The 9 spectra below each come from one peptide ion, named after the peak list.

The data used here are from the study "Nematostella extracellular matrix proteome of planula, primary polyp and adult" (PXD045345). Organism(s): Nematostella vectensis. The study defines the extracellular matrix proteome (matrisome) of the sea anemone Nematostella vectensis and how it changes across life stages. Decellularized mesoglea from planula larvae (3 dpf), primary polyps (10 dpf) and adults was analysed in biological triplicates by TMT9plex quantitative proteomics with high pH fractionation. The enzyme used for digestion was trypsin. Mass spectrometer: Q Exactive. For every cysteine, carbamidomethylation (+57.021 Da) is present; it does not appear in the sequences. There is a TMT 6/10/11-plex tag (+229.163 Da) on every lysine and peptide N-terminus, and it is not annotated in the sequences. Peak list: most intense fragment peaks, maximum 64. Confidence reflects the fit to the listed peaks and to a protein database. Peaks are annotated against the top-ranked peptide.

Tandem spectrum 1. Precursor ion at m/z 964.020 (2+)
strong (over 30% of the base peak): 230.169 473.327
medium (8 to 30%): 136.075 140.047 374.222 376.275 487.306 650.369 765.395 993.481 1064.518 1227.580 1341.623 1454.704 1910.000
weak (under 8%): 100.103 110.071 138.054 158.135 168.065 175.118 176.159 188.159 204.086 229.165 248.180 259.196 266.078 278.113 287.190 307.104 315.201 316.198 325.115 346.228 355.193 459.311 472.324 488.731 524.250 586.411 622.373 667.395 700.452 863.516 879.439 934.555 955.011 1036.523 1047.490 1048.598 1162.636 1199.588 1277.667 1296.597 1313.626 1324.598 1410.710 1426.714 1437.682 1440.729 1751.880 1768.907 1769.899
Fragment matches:
ion	m/z
y1	376.28
y2	473.33
y3	586.41
y4	700.45
y5	863.52
y6	934.56
y7	1048.60
y8	1162.64
y9	1277.67
y10	1440.73
b1	287.19
b2	374.22
b3	487.31
b4	650.37
b5	765.40
b6	879.44
b7	993.48
b8	1064.52
b9	1227.58
b10	1341.62
b11	1454.70
b8-NH3	1047.49
b10-NH3	1324.60
b11-NH3	1437.68
a1	259.20
a2	346.23
a3	459.31
a4	622.37
a8	1036.52
a9	1199.59
a10	1313.63
a11	1426.71
prec-H2O(2+)	955.01
int. YN	278.11
immonium Y	136.08
whole tag	230.17
Best match: GSLYDNNAYNIPK 99%
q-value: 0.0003; From protein: Agmatinase (NEMVEDRAFT_v1g211198, A7SEW0); Taxon: Nematostella vectensis; Measured neutral mass: 1926.025 Da; Order taken from the database: none

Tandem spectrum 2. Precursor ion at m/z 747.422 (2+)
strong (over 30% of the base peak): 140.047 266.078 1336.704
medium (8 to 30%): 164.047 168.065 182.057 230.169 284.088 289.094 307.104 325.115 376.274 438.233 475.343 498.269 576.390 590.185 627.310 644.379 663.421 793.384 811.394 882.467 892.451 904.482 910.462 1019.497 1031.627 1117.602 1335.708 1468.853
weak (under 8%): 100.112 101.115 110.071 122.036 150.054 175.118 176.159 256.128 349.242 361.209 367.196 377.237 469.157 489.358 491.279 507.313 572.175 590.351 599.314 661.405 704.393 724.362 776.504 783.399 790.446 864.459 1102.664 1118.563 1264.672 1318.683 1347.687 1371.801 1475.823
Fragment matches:
ion	m/z
y1	376.27
y2	475.34
y5	790.45
y9	1117.60
b1	377.24
b3	491.28
b4	590.35
b5	704.39
b8	1019.50
b9	1118.56
a1	349.24
whole tag	230.17
Best match: FGGVNAEDVK 98%
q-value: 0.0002; From protein: NodB homology domain-containing protein (NEMVEDRAFT_v1g140878, A7T0W4); Taxon: Nematostella vectensis; Measured neutral mass: 1492.829 Da; Order taken from the database: A6-D8

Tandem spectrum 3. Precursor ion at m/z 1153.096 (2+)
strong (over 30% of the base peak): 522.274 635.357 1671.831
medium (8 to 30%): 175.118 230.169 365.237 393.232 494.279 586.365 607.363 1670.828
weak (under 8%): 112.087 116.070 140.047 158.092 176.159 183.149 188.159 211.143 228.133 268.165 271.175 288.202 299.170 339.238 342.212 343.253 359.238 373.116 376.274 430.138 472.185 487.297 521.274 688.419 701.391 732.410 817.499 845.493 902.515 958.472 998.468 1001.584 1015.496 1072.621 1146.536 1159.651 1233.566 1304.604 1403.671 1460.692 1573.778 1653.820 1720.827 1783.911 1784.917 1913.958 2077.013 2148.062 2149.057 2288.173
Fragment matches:
ion	m/z
y1	175.12
y2	288.20
y3	359.24
y4	487.30
y5	586.37
y6	701.39
y8	958.47
y9	1015.50
y10	1146.54
y11	1233.57
y12	1304.60
y13	1403.67
y14	1460.69
y15	1573.78
y16	1670.83
y17	1783.91
b1	393.23
b2	522.27
b3	635.36
b4	732.41
b5	845.49
b6	902.52
b7	1001.58
b8	1072.62
b9	1159.65
y1-NH3	158.09
y2-NH3	271.18
y3-NH3	342.21
y9-NH3	998.47
a1	365.24
a2	494.28
a3	607.36
a5	817.50
int. IP-CO	183.15
int. IP	211.14
int. VQ	228.13
int. PIG	268.17
int. VQA	299.17
int. PCD	373.12
int. GPCD	430.14
int. PCDV	472.19
immonium R-NH3	112.09
whole tag	230.17
Best match: YEIPIGVASMGPCDVQALR 99%
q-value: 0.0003; From protein: EF-hand domain-containing protein (NEMVEDRAFT_v1g245074, A7SG90); Taxon: Nematostella vectensis; Measured neutral mass: 2304.177 Da; Order taken from the database: P12-C13

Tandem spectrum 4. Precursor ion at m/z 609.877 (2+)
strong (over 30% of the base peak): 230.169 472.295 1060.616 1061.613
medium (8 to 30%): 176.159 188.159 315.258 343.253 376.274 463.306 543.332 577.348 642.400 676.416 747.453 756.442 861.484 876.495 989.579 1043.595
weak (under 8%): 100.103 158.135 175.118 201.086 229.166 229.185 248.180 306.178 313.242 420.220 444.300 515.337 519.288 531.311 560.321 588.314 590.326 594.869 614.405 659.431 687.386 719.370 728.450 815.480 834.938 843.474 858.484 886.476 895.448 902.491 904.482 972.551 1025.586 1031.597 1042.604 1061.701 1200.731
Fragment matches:
ion	m/z
y1	376.27
y2	463.31
y3	577.35
y4	676.42
y5	747.45
y6	876.50
b1	343.25
b2	472.30
b3	543.33
b4	642.40
b5	756.44
b6	843.47
y3-NH3	560.32
y6-H2O	858.48
a1	315.26
a2	444.30
a3	515.34
a4	614.41
a5	728.45
a6	815.48
int. EA	201.09
whole tag	230.17
Best match: LEAVNSK 99%
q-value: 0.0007; From protein: CAP N-terminal domain-containing protein (NEMVEDRAFT_v1g241879, A7S004); Taxon: Nematostella vectensis; Measured neutral mass: 1217.739 Da; Order taken from the database: none

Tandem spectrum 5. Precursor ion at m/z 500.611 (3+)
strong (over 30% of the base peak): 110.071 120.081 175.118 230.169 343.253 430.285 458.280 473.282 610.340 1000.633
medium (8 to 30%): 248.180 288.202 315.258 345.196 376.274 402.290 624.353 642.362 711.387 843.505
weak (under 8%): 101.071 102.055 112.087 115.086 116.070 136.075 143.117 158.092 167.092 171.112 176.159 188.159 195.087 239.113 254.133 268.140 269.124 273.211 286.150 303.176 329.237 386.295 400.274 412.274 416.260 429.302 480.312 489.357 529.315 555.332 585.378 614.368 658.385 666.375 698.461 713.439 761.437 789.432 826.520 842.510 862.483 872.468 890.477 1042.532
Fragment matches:
ion	m/z
y1	175.12
y2	303.18
y3	416.26
y4	473.28
y5	610.34
y6	711.39
y9	1042.53
b1	345.20
b2	458.28
b3	555.33
b4	642.36
b5	789.43
b6	890.48
y1-NH3	158.09
y2-NH3	286.15
b4-H2O	624.35
b6-H2O	872.47
a2	430.29
a4	614.37
a5	761.44
a6	862.48
int. GI-CO	143.12
int. HG-CO	167.09
int. GI	171.11
int. HG	195.09
int. TH	239.11
immonium Q	101.07
immonium H	110.07
immonium R-NH3	112.09
immonium F	120.08
whole tag	230.17
Best match: DLPSFTHGIQR 99%
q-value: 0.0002; From protein: Importin N-terminal domain-containing protein (NEMVEDRAFT_v1g205085, A7S0X1); Taxon: Nematostella vectensis; Measured neutral mass: 1498.811 Da; Order taken from the database: none

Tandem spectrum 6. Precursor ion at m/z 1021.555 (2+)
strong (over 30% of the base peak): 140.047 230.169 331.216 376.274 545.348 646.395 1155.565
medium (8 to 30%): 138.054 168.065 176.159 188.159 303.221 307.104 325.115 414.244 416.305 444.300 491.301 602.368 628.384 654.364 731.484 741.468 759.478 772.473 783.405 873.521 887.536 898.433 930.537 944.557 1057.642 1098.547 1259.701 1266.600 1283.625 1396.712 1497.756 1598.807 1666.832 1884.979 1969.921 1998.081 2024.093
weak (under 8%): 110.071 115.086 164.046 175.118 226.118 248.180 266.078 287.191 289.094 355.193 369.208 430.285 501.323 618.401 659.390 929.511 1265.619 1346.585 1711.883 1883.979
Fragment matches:
ion	m/z
y1	376.27
y2	491.30
y3	654.36
y4	783.41
y5	898.43
y7	1098.55
y8	1155.57
y9	1283.63
y10	1396.71
y11	1497.76
y12	1598.81
y13	1711.88
b1	331.22
b2	444.30
b3	545.35
b4	646.40
b5	759.48
b6	887.54
b7	944.56
b8	1057.64
b10	1259.70
b13	1666.83
y9-H2O	1265.62
y9-NH3	1266.60
b4-H2O	628.38
b5-H2O	741.47
a1	303.22
a2	416.31
a4	618.40
a5	731.48
whole tag	230.17
Best match: TLTTIQGISDEYDK 99%
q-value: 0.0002; From protein: Eukaryotic translation initiation factor eIF1 (NEMVEDRAFT_v1g241461, A7RY03); Taxon: Nematostella vectensis; Measured neutral mass: 2041.095 Da; Order taken from the database: none

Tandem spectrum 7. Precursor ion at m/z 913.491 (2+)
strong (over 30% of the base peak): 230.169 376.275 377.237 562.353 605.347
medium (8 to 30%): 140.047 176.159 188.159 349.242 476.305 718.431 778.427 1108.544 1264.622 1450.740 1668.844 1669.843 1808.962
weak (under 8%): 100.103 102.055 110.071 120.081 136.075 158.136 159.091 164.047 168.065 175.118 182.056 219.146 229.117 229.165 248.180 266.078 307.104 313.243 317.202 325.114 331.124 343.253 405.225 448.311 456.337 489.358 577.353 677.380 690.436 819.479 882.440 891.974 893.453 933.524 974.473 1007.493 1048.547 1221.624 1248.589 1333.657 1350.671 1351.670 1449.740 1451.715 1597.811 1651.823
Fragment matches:
ion	m/z
y1	376.28
y2	562.35
y3	677.38
y4	778.43
y5	893.45
y6	1007.49
y7	1108.54
y8	1221.62
y9	1350.67
y10	1449.74
b1	377.24
b2	476.31
b3	605.35
b4	718.43
b5	819.48
b6	933.52
b7	1048.55
b9	1264.62
a1	349.24
a2	448.31
a3	577.35
a4	690.44
int. VE	229.12
int. TND	331.12
immonium E	102.06
immonium F	120.08
immonium W	159.09
whole tag	230.17
Best match: FVEITNDTDWK 99%
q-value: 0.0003; From protein: ATP-citrate synthase (NEMVEDRAFT_v1g211386, A7SFA3); Taxon: Nematostella vectensis; Measured neutral mass: 1824.967 Da; Order taken from the database: none

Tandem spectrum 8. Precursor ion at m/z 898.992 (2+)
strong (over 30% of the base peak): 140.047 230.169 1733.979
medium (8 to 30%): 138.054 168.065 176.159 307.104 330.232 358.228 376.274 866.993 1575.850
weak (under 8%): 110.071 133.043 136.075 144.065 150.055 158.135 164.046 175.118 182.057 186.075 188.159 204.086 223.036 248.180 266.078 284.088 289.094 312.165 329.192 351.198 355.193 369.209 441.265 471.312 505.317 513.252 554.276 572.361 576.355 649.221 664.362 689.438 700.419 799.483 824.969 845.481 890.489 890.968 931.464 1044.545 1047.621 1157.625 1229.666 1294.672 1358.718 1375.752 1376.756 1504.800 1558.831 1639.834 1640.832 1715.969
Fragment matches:
ion	m/z
y1	376.27
y2	505.32
y3	576.36
y4	689.44
y8	1047.62
b1	358.23
y12-CH4SO	1375.75
b2-CH4SO	441.27
b8-CH4SO	931.46
b9-CH4SO	1044.55
a1	330.23
prec-CH4SO(2+)	866.99
whole tag	230.17
Best match: QM[Oxidation]SGTGSTILAEK 90%
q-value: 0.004; From protein: Protein transport protein Sec31A (NEMVEDRAFT_v1g100359, A7S107); Taxon: Nematostella vectensis; Measured neutral mass: 1795.969 Da; Order taken from the database: M2-T5, G6-I9

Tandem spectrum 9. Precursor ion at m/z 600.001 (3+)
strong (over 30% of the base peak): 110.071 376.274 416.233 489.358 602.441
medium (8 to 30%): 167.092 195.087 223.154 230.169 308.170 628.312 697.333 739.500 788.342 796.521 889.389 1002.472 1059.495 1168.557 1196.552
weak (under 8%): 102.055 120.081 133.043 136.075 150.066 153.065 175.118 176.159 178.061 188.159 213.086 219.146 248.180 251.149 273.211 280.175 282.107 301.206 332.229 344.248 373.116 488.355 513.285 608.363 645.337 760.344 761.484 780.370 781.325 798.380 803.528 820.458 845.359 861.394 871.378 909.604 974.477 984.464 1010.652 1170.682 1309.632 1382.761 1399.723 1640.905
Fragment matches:
ion	m/z
y1	376.27
y2	489.36
y3	602.44
y4	739.50
y5	796.52
y6	909.60
y7	1010.65
y8	1170.68
y10	1382.76
b1	301.21
b2	416.23
b3	513.29
b4	628.31
b5	788.34
b6	889.39
b7	1002.47
b8	1059.50
b9	1196.55
b10	1309.63
b6-H2O	871.38
b7-H2O	984.46
a1	273.21
a5	760.34
a6	861.39
a7	974.48
a9	1168.56
int. GH-CO	167.09
int. GH	195.09
int. DP	213.09
int. HI-CO	223.15
int. HI	251.15
int. LGH	308.17
int. PDC	373.12
immonium H	110.07
immonium C(cam)	133.04
whole tag	230.17
Best match: ADPDCTLGHILK 99%
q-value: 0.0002; From protein: DDB1- and CUL4-associated factor 1 (NEMVEDRAFT_v1g93064, A7RTY9); Taxon: Nematostella vectensis; Measured neutral mass: 1796.981 Da; Order taken from the database: none